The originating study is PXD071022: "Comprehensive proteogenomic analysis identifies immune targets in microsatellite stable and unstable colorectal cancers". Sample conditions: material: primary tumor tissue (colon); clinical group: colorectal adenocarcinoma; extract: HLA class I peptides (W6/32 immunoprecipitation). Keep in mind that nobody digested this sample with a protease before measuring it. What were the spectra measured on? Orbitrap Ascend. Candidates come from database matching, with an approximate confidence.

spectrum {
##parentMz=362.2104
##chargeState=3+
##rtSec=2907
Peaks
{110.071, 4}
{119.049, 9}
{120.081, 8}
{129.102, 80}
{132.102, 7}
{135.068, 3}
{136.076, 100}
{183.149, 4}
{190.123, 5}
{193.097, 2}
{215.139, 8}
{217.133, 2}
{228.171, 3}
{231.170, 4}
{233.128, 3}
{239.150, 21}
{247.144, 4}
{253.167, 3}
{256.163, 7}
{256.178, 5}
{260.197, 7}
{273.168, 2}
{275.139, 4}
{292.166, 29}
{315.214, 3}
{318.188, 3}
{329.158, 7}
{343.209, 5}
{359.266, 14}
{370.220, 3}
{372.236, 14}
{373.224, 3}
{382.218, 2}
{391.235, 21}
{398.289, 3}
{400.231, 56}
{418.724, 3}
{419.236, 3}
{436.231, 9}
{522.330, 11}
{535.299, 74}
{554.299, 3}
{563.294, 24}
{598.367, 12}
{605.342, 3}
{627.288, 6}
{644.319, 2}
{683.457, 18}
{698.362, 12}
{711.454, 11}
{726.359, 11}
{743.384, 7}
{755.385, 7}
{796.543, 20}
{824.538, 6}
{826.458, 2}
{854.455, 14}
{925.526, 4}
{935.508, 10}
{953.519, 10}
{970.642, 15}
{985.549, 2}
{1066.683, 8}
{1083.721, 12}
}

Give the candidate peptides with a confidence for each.
VRSGYYKVL
P(correct): 0.99

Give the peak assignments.
120.08 (b2-NH3++), 132.10 (y1+), 136.08 (imm Y), 228.17 (KV internal), 231.17 (y2+), 239.15 (b2-NH3+), 256.18 (b2+), 292.17 (YK internal), 315.21 (a3+), 343.21 (b3+), 359.27 (y3+), 372.24 (a4+), 382.22 (b4-H2O+), 391.24 (YKV internal), 400.23 (b4+), 418.72 (b7-H2O++), 522.33 (y4+), 535.30 (a5+), 554.30 (YYKV internal), 563.29 (b5+), 698.36 (a6+), 726.36 (b6+), 826.46 (a7+), 854.46 (b7+), 925.53 (a8+), 935.51 (b8-H2O+), 953.52 (b8+), 985.55 (y8+)
Another precursor seems to contribute: IRKAEIIKL, 3+, precursor 361.91. Ions: 260.20 (y2+), 398.29 (b3+), 598.37 (b5+), 711.45 (b6+), 824.54 (b7+), 970.64 (y8+)